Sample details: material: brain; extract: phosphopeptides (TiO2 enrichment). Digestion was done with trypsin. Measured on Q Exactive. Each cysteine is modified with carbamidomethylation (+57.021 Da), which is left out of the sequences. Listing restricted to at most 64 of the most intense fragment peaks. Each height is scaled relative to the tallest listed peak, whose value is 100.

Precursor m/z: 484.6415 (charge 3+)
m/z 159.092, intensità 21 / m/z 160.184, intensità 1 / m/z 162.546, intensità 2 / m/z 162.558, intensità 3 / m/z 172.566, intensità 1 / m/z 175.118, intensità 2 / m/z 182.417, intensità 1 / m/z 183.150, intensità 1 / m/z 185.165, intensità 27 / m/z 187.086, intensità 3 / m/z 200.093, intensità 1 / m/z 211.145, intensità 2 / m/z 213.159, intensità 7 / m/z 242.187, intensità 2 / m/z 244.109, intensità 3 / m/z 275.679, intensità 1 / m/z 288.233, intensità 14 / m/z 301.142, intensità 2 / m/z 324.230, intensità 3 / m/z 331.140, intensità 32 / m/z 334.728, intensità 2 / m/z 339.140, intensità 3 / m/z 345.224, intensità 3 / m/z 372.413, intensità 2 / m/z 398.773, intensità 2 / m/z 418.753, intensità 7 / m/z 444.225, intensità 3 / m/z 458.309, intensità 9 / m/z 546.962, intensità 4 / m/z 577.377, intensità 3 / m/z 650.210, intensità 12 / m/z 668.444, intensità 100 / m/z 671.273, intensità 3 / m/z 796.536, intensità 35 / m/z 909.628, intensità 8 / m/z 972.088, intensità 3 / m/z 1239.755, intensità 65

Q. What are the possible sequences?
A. LVSGWIKPIIIGR - 99%

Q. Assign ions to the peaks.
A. 159.092: W immonium, 175.118: y1, 183.150: int. PI-CO, 185.165: a2, 211.145: int. PI, 213.159: b2, 242.187: int. IK, 244.109: int. GW, 324.230: int. PII, 331.140: int. SGW, 334.728: y6²⁺, 345.224: y3, 398.773: y7²⁺, 444.225: int. SGWI, 458.309: y4, 668.444: y6, 796.536: y7, 909.628: y8, 1239.755: y11